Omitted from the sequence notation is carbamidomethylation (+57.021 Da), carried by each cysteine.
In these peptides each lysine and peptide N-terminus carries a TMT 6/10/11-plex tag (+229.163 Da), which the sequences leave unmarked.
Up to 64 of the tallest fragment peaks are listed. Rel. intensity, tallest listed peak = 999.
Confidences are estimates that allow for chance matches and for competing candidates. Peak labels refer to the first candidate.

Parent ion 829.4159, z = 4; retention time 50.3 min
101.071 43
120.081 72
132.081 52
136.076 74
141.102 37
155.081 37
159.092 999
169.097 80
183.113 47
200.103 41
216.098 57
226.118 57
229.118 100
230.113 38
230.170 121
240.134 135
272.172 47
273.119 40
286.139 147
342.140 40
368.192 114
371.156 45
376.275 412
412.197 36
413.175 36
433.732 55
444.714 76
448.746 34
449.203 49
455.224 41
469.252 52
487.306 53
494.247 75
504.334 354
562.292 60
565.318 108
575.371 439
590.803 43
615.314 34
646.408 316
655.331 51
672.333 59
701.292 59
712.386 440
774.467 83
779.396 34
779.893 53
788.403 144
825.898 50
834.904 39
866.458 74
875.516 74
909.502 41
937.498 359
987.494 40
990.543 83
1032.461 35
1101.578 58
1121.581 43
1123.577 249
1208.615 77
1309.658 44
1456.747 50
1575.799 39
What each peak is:
| m/z | ion |
|---|---|
| 376.275 | y1+ +K |
| 504.334 | y2+ +Q |
| 575.371 | y3+ +A |
| 646.408 | y4+ +A |
| 774.467 | y5+ +Q |
| 875.516 | y6+ +T |
| 990.543 | y7+ +D |
| 1121.581 | y8+ +M |
| 1208.615 | y9+ +S |
| 1575.799 | y13+ |
| 788.403 | y13++ |
| 565.318 | b3+ +YTA |
| 712.386 | b4+ +F |
| 866.458 | b6+ +PG |
| 937.498 | b7+ +A |
| 1123.577 | b8+ +W |
| 1309.658 | b9+ +W |
| 487.306 | y2-NH3+ |
| 779.396 | y13-H2O++ |
| 779.893 | y13-NH3++ |
| 909.502 | a7+ |
| 141.102 | internal AP-CO |
| 155.081 | internal PG |
| 169.097 | internal AP |
| 200.103 | internal AQ |
| 216.098 | internal NT |
| 226.118 | internal PGA |
| 230.113 | internal TQ |
| 240.134 | internal APA |
| 273.119 | internal GNT |
| 368.192 | internal PAAQ |
| 412.197 | internal PGAW |
| 455.224 | internal PAAQS |
| 101.071 | imm Q |
| 120.081 | imm F |
| 136.076 | imm Y |
| 159.092 | imm W |
| 230.170 | cleaved tag |
Leading candidate: YTAFPGAWWSGNTAPAAQSMDTQAAQK, 99%
Modifications: only the fixed ones; Molecular formula: C143[13C]8H222N36[15N]2O44S; Calculated monoisotopic mass: 3313.6232 Da; Explained intensity: 79%; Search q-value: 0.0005; Protein: Leucine-binding protein domain-containing protein (DQK91_20595, A0A6P1ZBK3); Precursor neutral mass: 3313.634 Da; Order not fixed by the main ion series: Y1-A3, P5-G6, S10-A14, P15-Q18

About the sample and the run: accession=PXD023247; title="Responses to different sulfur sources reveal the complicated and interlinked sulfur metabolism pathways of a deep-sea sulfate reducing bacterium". Organism(s): Oceanidesulfovibrio marinus. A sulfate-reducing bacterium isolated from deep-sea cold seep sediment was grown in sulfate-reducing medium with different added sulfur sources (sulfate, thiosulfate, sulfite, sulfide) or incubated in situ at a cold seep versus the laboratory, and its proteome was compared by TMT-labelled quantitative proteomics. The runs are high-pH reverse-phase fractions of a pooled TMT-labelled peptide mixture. Sample conditions: run type: fraction series; strain: CS1; material: cells. Digestion: trypsin. Spectra were acquired by HCD fragmentation; the instrument was Q Exactive Plus.